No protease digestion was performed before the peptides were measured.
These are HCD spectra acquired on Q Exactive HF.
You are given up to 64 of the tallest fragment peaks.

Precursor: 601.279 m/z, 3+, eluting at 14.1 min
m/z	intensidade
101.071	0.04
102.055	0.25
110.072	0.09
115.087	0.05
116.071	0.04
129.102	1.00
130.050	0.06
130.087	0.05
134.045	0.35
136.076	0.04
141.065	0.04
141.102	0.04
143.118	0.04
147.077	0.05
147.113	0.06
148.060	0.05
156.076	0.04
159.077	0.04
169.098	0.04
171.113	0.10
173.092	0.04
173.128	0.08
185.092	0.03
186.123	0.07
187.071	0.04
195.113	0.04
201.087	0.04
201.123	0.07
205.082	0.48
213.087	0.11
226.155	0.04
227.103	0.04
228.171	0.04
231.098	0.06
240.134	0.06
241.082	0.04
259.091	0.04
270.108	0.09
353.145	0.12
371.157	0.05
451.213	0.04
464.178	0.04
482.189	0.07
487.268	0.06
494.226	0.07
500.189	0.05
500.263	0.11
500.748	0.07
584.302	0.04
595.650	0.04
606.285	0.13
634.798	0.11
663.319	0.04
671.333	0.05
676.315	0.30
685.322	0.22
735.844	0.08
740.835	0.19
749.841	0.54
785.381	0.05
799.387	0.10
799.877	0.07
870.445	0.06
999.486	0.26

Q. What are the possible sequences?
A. KQREEQAEPDGTEVAD 99%

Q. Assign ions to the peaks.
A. 134.05 -> y1; 205.08 -> y2; 870.45 -> b7; 999.49 -> b8; 606.29 -> b10^2; 634.80 -> b11^2; 685.32 -> b12^2; 749.84 -> b13^2; 187.07 -> y2-18; 240.13 -> b2-17; 676.32 -> b12-18^2; 740.84 -> b13-18^2; 141.07 -> GT-18 internal; 143.12 -> VA-28 internal; 159.08 -> GT internal; 171.11 -> VA internal; 173.09 -> AE-28 internal; 185.09 -> PD-28 internal; 201.09 -> AE internal; 213.09 -> PD internal; 227.10 -> EP internal; 231.10 -> TE internal; 241.08 -> EE-18 internal; 259.09 -> EE internal; 270.11 -> PDG internal; 371.16 -> PDGT internal; 101.07 -> Q immonium; 102.06 -> E immonium

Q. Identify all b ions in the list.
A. b7, b8, b10, b11, b12 and b13.

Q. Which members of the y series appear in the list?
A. y1 and y2.

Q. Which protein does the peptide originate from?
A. Fast skeletal muscle myosin heavy chain isoform 2 (G0YU49), residues 369 to 384 (shared; other genes: 5).